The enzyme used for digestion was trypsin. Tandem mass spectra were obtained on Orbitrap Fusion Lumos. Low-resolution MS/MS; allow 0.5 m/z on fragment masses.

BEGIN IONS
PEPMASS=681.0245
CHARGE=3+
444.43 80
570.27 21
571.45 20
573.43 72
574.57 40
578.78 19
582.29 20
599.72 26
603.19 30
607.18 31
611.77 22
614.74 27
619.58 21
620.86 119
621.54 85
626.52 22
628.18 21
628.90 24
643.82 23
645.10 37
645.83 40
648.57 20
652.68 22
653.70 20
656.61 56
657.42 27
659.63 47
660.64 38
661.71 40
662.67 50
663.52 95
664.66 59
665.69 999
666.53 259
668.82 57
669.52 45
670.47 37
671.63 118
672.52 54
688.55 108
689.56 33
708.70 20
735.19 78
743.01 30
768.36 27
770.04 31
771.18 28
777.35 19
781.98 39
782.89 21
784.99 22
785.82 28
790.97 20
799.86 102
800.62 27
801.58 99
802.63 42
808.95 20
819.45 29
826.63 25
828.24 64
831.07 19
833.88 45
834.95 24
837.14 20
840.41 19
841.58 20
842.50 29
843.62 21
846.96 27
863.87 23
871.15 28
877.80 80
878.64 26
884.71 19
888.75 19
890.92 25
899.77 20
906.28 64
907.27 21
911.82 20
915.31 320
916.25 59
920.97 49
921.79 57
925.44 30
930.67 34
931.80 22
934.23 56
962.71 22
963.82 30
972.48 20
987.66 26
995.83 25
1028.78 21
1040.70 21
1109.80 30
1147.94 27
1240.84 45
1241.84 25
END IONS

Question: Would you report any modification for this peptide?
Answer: No, none.

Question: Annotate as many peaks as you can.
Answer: y4 444.43 | y5 +E 573.43 | y6 +D 688.55 | y7 +L 801.58 | y8 +E 930.67 | y16^2 915.31 | b5 626.52 | b9 1040.70 | b11 +AE 1240.84 | b11^2 620.86 | b14^2 +LDE 799.86 | b16^2 +GV 877.80 | y6-NH3 671.63 | y6-NH3 M+1 672.52 | y6 M+1 689.56 | y7 M+1 802.63 | y8 M+1 931.80 | b11 M+1 1241.84

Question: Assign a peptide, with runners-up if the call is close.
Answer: VLYIHPTSEAELDEGVLR (near certain, 99%)

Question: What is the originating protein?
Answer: Uncharacterized protein (SELMODRAFT_403578, D8QRV1), residues 9 to 26 (other genes whose proteins hold it: 1).

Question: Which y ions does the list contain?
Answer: y4, y5, y6, y7, y8 and y16.

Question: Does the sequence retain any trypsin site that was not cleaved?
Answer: Missed cleavages: none.

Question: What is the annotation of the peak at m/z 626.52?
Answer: The ion b5 gives the peak at m/z 626.52; it corresponds to the first 5 residues (VLYIH), charge 1+.